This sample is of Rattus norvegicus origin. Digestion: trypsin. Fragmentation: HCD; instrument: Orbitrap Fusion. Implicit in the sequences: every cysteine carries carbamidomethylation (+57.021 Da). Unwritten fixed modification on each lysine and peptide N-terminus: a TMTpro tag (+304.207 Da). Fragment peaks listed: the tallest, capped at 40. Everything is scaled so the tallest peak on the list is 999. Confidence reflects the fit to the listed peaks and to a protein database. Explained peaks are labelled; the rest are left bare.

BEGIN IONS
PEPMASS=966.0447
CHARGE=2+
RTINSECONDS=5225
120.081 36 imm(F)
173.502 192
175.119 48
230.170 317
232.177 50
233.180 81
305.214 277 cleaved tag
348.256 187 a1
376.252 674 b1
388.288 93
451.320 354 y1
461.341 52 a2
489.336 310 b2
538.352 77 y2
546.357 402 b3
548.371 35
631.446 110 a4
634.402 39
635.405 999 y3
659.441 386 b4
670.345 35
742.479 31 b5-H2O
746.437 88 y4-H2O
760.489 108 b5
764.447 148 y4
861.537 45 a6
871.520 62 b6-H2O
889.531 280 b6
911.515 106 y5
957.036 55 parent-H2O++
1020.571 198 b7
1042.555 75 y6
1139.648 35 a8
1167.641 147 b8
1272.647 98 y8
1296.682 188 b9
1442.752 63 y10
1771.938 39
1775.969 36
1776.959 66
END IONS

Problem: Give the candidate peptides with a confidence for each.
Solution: ALGITEMFEPSK [confident]